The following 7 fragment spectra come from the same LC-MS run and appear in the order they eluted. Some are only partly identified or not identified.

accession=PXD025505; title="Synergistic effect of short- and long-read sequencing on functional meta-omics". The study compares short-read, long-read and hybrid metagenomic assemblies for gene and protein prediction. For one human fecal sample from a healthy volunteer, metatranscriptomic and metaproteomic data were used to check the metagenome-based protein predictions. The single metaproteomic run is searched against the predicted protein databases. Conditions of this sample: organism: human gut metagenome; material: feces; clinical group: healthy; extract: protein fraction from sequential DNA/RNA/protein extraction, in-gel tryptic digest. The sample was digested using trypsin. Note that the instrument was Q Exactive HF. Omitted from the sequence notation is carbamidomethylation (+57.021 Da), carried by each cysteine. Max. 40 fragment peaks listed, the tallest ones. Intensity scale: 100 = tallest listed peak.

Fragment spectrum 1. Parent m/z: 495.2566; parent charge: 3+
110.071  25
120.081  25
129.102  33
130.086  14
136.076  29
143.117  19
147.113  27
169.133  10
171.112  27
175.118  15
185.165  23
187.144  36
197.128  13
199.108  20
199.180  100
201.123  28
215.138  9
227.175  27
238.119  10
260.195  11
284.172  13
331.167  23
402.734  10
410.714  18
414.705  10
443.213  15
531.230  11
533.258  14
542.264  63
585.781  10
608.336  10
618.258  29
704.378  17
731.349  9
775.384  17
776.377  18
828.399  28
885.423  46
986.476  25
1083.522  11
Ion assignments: {"y1": 147.113, "y2": 284.172, "y4": 531.230, "y6": 731.349, "y7": 828.399, "y7++": 414.705, "y8": 885.423, "y8++": 443.213, "y9": 986.476, "y10": 1083.522, "y10++": 542.264, "y11++": 585.781, "b2": 227.175, "y1-H2O": 129.102, "y1-NH3": 130.086, "y10-H2O++": 533.258, "a2": 199.180, "int. PT-CO": 171.112, "int. PT": 199.108, "int. LS": 201.123, "imm. H": 110.071}
What it could be:
  LLSSPTGPLSSCHK, very high
Mods: only the fixed ones

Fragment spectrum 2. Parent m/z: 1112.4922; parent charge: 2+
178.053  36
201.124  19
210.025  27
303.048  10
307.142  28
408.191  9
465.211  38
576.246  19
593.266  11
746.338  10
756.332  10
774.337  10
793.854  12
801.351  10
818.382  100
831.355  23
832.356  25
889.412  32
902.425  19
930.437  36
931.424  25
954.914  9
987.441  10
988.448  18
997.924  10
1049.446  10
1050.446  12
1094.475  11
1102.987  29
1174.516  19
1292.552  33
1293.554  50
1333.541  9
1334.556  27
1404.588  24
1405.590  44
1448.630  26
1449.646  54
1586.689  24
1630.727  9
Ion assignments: {"y2": 307.142, "y3": 408.191, "y4": 465.211, "y5": 593.266, "y7": 818.382, "y8": 889.412, "y9": 1049.446, "y11": 1292.552, "y13": 1448.630, "b7": 774.337, "b8": 831.355, "b9": 930.437, "b10": 987.441, "b12": 1333.541, "b13": 1404.588, "y5-NH3": 576.246, "y7-NH3": 801.351, "b7-H2O": 756.332, "a2": 201.124, "a7": 746.338, "prec-NH3++": 1102.987, "b8 isotope": 832.356, "b10 isotope": 988.448, "y9 isotope": 1050.446, "y11 isotope": 1293.554, "b13 isotope": 1405.590, "y13 isotope": 1449.646}
What it could be:
  DISGYTHGVGWCAPQQGTCK isolated at M+2, very high
Mods: only the fixed ones

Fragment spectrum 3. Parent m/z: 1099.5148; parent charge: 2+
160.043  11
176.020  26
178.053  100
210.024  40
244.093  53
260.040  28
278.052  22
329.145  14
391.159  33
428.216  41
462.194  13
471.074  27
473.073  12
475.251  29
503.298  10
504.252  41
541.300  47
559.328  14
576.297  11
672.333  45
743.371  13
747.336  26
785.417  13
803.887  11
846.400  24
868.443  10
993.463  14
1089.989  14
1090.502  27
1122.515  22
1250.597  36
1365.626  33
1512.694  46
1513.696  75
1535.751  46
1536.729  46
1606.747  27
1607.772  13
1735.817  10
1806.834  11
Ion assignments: {"y4": 504.252, "y6": 747.336, "y7": 846.400, "y8": 993.463, "y9": 1122.515, "y10": 1250.597, "y11": 1365.626, "y13": 1535.751, "y14": 1606.747, "y14++": 803.887, "y15": 1735.817, "y16": 1806.834, "b2": 244.093, "b3": 391.159, "b4": 462.194, "prec-H2O++": 1089.989, "prec-NH3++": 1090.502, "int. AEAG": 329.145}
What it could be:
  DQFAEAGIDKEFVQDNQSR isolated at M+1, very high
Mods: none

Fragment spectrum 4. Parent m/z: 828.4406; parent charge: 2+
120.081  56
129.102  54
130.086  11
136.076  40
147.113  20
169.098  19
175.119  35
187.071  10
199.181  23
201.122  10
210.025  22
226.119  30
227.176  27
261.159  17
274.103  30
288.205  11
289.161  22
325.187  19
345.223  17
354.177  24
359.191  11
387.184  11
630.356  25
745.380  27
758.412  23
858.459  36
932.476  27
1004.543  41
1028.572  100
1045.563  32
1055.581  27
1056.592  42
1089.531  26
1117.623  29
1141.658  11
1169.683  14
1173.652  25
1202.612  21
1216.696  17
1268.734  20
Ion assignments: {"y1": 175.119, "y2": 289.161, "y5": 630.356, "y6": 745.380, "y7": 858.459, "y9": 1028.572, "y10": 1141.658, "a2": 129.102}
What it could be:
  VGGENGIGLLDIVENR isolated at M+1, low
  VGGEN[Deamidated]GIGLLDIVENR, low

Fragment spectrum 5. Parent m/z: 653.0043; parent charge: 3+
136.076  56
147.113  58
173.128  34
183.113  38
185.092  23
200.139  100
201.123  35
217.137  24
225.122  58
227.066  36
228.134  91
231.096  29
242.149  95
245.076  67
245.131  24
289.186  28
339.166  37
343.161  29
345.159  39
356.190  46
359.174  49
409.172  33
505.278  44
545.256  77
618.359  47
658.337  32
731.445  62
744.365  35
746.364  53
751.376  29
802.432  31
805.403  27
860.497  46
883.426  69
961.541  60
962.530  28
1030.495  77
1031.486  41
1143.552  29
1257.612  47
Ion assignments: {"y1": 147.113, "y3": 289.186, "y7": 746.364, "y8": 883.426, "y9": 1030.495, "y11": 1257.612, "y13++": 744.365, "b2": 242.149, "b3": 356.190, "y2-H2O": 200.139, "y2-NH3": 201.123, "b2-NH3": 225.122, "b3-NH3": 339.166, "int. NLD": 343.161, "int. MVN": 345.159, "int. NIM": 359.174}
What it could be:
  LQNIMVNIFHNLDDAAK isolated at M+1, very high
Mods: none

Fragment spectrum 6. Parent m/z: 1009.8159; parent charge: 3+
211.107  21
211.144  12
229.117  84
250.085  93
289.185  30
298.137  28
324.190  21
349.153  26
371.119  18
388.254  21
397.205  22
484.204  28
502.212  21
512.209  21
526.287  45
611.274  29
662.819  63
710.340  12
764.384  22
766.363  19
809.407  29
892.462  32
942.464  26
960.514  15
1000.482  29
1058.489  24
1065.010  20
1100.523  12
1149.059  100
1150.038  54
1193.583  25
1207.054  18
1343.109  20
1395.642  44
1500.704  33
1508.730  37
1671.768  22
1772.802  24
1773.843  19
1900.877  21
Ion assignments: {"y3": 289.185, "y4": 388.254, "y7": 764.384, "y10": 1193.583, "y12": 1395.642, "y13": 1508.730, "y14": 1671.768, "y16": 1900.877, "y17++": 1000.482, "y18++": 1065.010, "y19++": 1100.523, "y20++": 1149.059, "y24++": 1343.109, "b2": 229.117, "b2-H2O": 211.107, "b3-H2O": 324.190, "int. PAE": 298.137, "int. PAEV": 397.205}
What it could be:
  EVLGTDDPAEVQTYLSDWDKFNDVAAK isolated at M+1, very high
Mods: none

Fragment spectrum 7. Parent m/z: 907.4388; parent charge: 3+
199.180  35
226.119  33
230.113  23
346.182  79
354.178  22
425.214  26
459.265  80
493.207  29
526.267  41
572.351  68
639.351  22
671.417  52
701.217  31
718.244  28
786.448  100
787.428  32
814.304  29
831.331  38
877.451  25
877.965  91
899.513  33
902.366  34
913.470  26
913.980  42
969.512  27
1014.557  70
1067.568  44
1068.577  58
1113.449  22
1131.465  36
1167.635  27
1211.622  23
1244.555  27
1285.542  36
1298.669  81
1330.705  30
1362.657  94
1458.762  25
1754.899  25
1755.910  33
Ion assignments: {"y4": 346.182, "y5": 459.265, "y6": 572.351, "y7": 671.417, "y8": 786.448, "y10": 1014.557, "y13": 1362.657, "b6": 718.244, "b7": 831.331, "b8": 902.366, "b10": 1131.465, "b11": 1244.555, "y13-CH4SO": 1298.669, "b6-NH3": 701.217, "b7-NH3": 814.304, "b10-H2O": 1113.449, "a2": 230.113}
What it could be:
  QEGCQDIATQLISNM[Oxidation]DIDVILGGGR isolated at M+1, very high
Mods: oxidation on M15